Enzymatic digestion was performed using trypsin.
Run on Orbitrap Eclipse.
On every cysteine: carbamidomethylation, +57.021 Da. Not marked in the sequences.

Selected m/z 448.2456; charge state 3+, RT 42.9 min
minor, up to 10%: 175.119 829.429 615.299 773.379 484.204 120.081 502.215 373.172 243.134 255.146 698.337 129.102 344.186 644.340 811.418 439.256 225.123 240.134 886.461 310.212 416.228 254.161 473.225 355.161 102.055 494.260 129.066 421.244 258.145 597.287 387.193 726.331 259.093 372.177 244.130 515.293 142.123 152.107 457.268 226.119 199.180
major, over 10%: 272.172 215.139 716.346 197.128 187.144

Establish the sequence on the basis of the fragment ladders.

The precursor sits at m/z 448.2456 with charge 3+, so the neutral mass is 1341.715 Da.

The y ladder begins at 19.018 (water plus a proton) and is read from the C-terminus:
y1 175.119: +156.101 = R
y2 272.172: +97.053 = P
y3 387.193: +115.021 = D
y4 515.293: +128.100 = K
y5 644.340: +129.047 = E
y6 773.379: +129.039 = E
y7 886.461: +113.082 = L/I
Between the last y ion and the whole peptide (MH+): 456.26 = a gap, left open

b ions, from the N-terminus, starting at a proton (1.007):
b2 243.134: +242.127 = a gap consistent with E + L/I, or K + N
b4 457.268: +214.134 = a gap consistent with L/I + T

So far the sequence reads [gap 242.127][gap 214.134]LEEKDPR, with masses in place of the unread parts. Read L as L or I.

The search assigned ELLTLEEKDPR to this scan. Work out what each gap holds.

EL accounts for the 242.127 gap (calc. 242.127).
LT accounts for the 214.134 gap (calc. 214.132).
Peptide mass: 1341.714 Da (calculated).

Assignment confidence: 99%
Explained peaks: 272.172 y2, 215.139 a2, 175.119 y1, 773.379 y6, 502.215 internal-EEKD, 373.172 internal-EKD, 243.134 b2, 255.146 y2-NH3, 644.340 y5, 439.256 b4-H2O, 225.123 b2-H2O, 240.134 internal-EK-H2O, 886.461 y7, 254.161 y2-H2O, 473.225 internal-TLEE, 355.161 internal-EKD-H2O, 102.055 a1, 494.260 y8++, 258.145 internal-EK, 387.193 y3, 259.093 internal-EE, 372.177 internal-LEE, 244.130 internal-KD, 515.293 y4, 457.268 b4